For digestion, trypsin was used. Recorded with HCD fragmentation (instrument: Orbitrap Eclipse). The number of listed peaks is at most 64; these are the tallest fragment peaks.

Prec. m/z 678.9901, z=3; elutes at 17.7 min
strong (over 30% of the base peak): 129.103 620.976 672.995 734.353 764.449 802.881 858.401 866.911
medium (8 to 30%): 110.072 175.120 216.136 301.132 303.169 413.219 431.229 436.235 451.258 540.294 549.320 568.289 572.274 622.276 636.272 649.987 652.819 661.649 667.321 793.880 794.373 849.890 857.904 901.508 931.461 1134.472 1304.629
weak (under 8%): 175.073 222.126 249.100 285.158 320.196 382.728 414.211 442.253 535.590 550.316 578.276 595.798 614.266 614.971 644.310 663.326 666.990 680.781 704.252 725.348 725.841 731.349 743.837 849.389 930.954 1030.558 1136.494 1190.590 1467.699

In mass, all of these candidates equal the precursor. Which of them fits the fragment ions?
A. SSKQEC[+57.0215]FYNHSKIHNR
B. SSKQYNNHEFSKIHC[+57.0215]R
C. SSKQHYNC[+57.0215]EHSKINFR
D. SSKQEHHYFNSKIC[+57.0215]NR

C, peptide SSKQHYNC[+57.0215]EHSKINFR.

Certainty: 0.99
Fragment matches:
mz,ion
110.072,imm. H
175.073,b2
175.120,y1
216.136,int(SK)
285.158,b3-H2O
301.132,int(HY)
303.169,b3
382.728,y6 2+
413.219,b4-H2O
431.229,b4
436.235,y3
442.253,y7-H2O 2+
451.258,y7 2+
540.294,a5
549.320,y4
568.289,b5
578.276,y13 3+
595.798,y9 2+
620.976,y14 3+
636.272,b10 2+
644.310,y10-NH3 2+
649.987,y15 3+
652.819,y10 2+
672.995,parent-H2O 3+
725.348,y11-H2O 2+
725.841,y11-NH3 2+
731.349,b6
734.353,y11 2+
743.837,b12 2+
764.449,y6
793.880,y12-H2O 2+
794.373,y12-NH3 2+
802.881,y12 2+
857.904,y13-H2O 2+
858.401,y13-NH3 2+
866.911,y13 2+
901.508,y7
930.954,y14 2+
931.461,y14 2+ isotope
1030.558,y8
1134.472,b9
1190.590,y9
1304.629,y10
1467.699,y11